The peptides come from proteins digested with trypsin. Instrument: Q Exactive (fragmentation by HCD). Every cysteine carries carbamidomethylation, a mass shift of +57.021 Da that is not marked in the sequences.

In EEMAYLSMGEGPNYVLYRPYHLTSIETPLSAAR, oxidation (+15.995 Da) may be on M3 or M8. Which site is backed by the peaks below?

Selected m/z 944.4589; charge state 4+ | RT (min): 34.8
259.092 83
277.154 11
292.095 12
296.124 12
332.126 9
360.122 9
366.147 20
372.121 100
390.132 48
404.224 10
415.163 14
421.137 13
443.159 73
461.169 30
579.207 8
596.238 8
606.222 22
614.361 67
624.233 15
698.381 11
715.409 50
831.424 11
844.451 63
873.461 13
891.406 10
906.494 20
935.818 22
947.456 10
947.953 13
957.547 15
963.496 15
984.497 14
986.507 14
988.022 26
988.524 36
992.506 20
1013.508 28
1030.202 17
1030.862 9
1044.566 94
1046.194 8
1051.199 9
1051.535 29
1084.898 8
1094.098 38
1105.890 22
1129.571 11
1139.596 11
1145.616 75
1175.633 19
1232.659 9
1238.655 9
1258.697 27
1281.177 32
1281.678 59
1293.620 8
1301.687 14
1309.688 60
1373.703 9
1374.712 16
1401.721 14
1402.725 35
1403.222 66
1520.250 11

The modification is located at M8, i.e. EEMAYLSM[Oxidation]GEGPNYVLYRPYHLTSIETPLSAAR. The site that agrees with b3 at 390.132, b4 at 461.169 and y27(3+) at 1013.508 is M8 and not M3.

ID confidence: 0.99
Peak assignments: 372.121 [b3-H2O] | 1044.566 [y10] | 259.092 [b2] | 1145.616 [y11] | 443.159 [b4-H2O] | 614.361 [y6] | 1403.222 [y25(2+)+i] | 844.451 [y8] | 1309.688 [y23(2+)] | 1281.678 [y22(2+)+i] | 715.409 [y7] | 390.132 [b3] | 1094.098 [y19(2+)] | 988.524 [y17(2+)+i] | 1402.725 [y25(2+)] | 1281.177 [y22(2+)] | 461.169 [b4] | 1051.535 [y28(3+)+i] | 1013.508 [y27(3+)] | 1258.697 [y12] | 988.022 [y17(2+)] | 606.222 [b5-H2O] | 366.147 [MAY internal] | 906.494 [y16(2+)] | 1175.633 [y20(2+)] | 624.233 [b5] | 984.497 [y26(3+)] | 421.137 [SM[Oxidation]GE internal] | 873.461 [y23(3+)] | 292.095 [SM[Oxidation]G internal] | 698.381 [y13(2+)] | 277.154 [YL internal] | 404.224 [y4] | 1051.199 [y28(3+)] | 1232.659 [y21(2+)] | 332.126 [EMA internal] | 596.238 [a5]